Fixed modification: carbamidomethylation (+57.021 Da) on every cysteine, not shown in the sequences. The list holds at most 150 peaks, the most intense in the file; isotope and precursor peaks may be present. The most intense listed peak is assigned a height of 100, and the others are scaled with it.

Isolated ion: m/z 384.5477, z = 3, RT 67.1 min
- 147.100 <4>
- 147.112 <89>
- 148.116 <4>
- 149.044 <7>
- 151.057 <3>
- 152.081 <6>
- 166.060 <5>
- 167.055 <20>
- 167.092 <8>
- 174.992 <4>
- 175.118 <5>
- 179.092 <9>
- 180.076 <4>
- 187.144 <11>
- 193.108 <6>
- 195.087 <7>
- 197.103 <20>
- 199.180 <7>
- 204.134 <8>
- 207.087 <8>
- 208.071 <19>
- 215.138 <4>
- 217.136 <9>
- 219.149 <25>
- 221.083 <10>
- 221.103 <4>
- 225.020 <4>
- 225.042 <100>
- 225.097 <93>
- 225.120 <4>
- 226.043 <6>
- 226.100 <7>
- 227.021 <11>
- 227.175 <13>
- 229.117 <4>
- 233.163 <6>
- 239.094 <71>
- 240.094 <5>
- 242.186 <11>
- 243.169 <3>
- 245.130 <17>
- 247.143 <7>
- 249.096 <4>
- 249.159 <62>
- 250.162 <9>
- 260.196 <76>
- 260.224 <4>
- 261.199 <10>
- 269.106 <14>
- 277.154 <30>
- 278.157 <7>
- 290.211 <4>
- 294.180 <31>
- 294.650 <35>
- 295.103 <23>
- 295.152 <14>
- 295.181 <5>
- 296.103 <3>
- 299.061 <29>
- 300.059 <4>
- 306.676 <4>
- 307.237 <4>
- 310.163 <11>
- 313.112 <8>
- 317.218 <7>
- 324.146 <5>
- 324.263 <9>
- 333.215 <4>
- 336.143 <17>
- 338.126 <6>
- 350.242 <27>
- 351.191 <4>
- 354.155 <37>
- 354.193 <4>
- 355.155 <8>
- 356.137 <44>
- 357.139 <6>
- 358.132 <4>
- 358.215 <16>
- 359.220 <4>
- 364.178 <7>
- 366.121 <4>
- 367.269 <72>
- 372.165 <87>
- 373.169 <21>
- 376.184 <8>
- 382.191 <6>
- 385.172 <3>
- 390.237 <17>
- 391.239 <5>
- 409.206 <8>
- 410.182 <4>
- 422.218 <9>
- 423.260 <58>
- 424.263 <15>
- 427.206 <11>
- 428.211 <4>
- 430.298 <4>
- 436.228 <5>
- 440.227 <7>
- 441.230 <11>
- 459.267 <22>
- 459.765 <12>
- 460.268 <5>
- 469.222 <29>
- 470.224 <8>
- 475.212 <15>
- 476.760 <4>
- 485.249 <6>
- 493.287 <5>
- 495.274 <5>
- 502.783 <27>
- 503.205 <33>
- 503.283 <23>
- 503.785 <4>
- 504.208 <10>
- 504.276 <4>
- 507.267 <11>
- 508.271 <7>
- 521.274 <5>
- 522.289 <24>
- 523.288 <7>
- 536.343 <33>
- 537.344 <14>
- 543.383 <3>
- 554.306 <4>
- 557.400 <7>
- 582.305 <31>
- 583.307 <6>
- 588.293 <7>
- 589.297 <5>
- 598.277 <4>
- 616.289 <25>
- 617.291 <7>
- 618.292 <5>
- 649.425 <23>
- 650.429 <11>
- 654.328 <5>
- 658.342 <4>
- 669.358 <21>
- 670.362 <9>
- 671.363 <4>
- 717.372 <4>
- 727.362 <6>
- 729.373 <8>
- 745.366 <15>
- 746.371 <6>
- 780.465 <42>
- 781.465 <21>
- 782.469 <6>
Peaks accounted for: 147.112 [y1], 260.196 [y2], 423.260 [y3], 536.343 [y4], 649.425 [y5], 780.465 [y6], 459.267 [y7(2+)], 502.783 [y8(2+)], 372.165 [b3], 503.205 [b4], 616.289 [b5], 729.373 [b6], 242.186 [y2-H2O], 243.169 [y2-NH3], 354.155 [b3-H2O], 598.277 [b5-H2O], 475.212 [a4], 588.293 [a5], 338.126 [SHM-H2O internal], 356.137 [SHM internal], 358.215 [MLL internal], 382.191 [HML internal], 390.237 [LLY internal], 469.222 [SHML internal], 495.274 [HMLL internal], 521.274 [MLLY internal], 148.116 [y1 iso1], 261.199 [y2 iso1], 355.155 [b3-H2O iso1], 357.139 [SHM internal iso1], 359.220 [MLL internal iso1], 373.169 [b3 iso1], 391.239 [LLY internal iso1], 424.263 [y3 iso1], 459.765 [y7(2+) iso1], 460.268 [y7(2+) iso2], 470.224 [SHML internal iso1], 503.283 [y8(2+) iso1], 503.785 [y8(2+) iso2], 504.208 [b4 iso1], 537.344 [y4 iso1], 589.297 [a5 iso1], 617.291 [b5 iso1], 618.292 [b5 iso2], 650.429 [y5 iso1], 781.465 [y6 iso1], 782.469 [y6 iso2]
Assignment: FSHMLLYLK, 0.99
Chemical formula: C56H86N12O12S | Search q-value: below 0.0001 | From protein: Rho GTPase-activating protein 29 (ARHGAP29, Q52LW3) | Location: 55-63 | Taxon: Homo sapiens | Neutral mass: 1150.621 Da | Residues the ladder does not order: none

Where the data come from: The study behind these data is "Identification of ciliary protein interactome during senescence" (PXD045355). The sample material stems from Homo sapiens. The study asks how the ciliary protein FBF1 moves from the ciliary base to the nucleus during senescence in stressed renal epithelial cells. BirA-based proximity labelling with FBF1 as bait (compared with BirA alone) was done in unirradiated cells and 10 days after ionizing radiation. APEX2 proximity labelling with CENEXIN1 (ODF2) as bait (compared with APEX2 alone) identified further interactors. The sample: strain: RPTEC/TERT1; material: renal proximal tubular epithelial cells; genotype: APEX2 only; extract: streptavidin enrichment of biotinylated proteins. Proteolysis: trypsin. Instrument: Q Exactive.